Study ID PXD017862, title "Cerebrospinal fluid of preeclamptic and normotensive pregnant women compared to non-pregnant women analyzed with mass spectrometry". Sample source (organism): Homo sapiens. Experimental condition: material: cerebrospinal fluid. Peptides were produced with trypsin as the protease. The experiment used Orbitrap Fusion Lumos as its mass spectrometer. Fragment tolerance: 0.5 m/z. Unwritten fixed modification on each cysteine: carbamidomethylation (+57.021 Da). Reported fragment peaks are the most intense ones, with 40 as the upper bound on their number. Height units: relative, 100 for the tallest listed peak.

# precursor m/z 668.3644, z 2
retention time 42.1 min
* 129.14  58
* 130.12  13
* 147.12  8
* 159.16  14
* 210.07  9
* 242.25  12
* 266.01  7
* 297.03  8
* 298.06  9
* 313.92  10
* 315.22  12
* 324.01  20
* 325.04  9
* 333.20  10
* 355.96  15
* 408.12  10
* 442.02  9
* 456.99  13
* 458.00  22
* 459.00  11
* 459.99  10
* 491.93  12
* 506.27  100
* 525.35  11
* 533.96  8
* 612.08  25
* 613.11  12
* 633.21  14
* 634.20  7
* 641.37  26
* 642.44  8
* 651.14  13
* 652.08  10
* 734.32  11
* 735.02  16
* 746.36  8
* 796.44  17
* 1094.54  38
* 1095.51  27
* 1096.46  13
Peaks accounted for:
129.14	y(1)-18
1094.54	y(8)
1095.51	y(8) 13C
612.08	y(9)^2
159.16	Imm-W
633.21	y(4)
315.22	y(2)-18
242.25	b(2)
333.20	y(2)
147.12	y(1)
746.36	y(5)
634.20	y(4) 13C
Possible peptides:
* LKGYQINWWK | 99%
Matched intensity: 35%
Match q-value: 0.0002
Source protein: Neural cell adhesion molecule L1-like protein (CHL1, O00533)
Protein positions: 842-851
Protein's organism: Homo sapiens
Neutral mass: 1334.714 Da
Residues whose order the peaks leave open: G3-Q5, N7-W8